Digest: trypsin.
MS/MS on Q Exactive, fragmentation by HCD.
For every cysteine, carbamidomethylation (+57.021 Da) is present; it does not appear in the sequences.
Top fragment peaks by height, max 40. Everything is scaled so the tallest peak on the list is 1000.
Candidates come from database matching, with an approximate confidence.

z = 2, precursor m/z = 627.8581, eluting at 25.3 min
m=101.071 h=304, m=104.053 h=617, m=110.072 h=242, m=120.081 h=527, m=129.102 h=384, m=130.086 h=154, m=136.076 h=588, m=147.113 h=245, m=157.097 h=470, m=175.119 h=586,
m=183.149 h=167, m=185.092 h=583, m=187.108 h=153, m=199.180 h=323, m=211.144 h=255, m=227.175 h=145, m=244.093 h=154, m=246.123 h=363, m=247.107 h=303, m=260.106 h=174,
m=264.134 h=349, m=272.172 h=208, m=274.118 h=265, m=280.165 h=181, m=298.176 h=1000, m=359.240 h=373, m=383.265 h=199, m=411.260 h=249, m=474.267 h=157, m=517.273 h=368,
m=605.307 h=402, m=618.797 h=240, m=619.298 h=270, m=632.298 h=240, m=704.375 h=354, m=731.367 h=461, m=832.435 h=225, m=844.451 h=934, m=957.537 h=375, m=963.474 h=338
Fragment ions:
175.119  y1 +R
517.273  y4 +NVE
632.298  y5 +D
731.367  y6 +V
844.451  y7 +I
957.537  y8 +I
185.092  b2 +SP
298.176  b3 +L
411.260  b4 +I
280.165  b3-H2O
157.097  a2
383.265  a4
Top candidate: SPLIIVDNVER
Chance of being right: 99%
Close rivals: nothing close
Monoisotopic mass: 1253.6980 Da; Intensity explained: 41%; Cleavages seen: 7 of 10; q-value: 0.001; Observed mass: 1253.702 Da